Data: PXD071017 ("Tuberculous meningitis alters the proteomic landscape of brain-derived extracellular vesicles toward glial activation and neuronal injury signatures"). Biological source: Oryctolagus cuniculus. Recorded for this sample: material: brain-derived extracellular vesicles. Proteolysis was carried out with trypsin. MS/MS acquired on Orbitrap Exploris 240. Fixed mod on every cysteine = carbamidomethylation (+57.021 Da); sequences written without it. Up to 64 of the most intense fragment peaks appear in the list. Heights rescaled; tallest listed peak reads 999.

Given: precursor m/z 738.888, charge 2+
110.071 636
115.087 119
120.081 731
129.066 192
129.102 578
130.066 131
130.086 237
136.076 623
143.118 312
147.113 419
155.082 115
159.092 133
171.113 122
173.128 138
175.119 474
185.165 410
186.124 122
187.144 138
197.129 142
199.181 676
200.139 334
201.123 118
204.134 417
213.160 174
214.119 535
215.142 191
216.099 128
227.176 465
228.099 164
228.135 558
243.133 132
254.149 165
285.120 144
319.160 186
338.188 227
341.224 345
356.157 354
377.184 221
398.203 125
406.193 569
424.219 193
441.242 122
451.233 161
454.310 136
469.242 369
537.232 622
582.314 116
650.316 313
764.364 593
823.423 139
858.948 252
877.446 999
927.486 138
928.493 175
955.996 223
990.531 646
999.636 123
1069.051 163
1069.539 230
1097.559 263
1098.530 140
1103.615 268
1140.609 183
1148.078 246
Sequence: AGSGTLIINIMSDGK
Match probability: 99%
Modified residues: none
Calculated monoisotopic mass: 1475.7654 Da
Matched intensity: 38%
Bonds covered: 12 of 14
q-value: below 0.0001
Species: Oryctolagus cuniculus
Order not shown by the fragments: A1-G2, G4-T5
Peak identities:
110.071 636 none
115.087 119 none
120.081 731 none
129.066 192 b(2)
129.102 578 y(1)-H2O
130.066 131 none
130.086 237 y(1)-NH3
136.076 623 none
143.118 312 none
147.113 419 y(1)
155.082 115 none
159.092 133 none
171.113 122 none
173.128 138 none
175.119 474 none
185.165 410 none
186.124 122 y(2)-H2O
187.144 138 none
197.129 142 none
199.181 676 none
200.139 334 none
201.123 118 none
204.134 417 y(2)
213.160 174 none
214.119 535 none
215.142 191 none
216.099 128 b(3)
227.176 465 none
228.099 164 none
228.135 558 none
243.133 132 none
254.149 165 none
285.120 144 none
319.160 186 y(3)
338.188 227 none
341.224 345 none
356.157 354 b(5)-H2O
377.184 221 none
398.203 125 none
406.193 569 y(4)
424.219 193 none
441.242 122 none
451.233 161 none
454.310 136 none
469.242 369 b(6)-H2O
537.232 622 y(5)
582.314 116 none
650.316 313 y(6)
764.364 593 y(7)
823.423 139 none
858.948 252 none
877.446 999 y(8)
927.486 138 none
928.493 175 none
955.996 223 none
990.531 646 y(9)
999.636 123 none
1069.051 163 none
1069.539 230 none
1097.559 263 none
1098.530 140 none
1103.615 268 y(10)
1140.609 183 b(12)-H2O
1148.078 246 none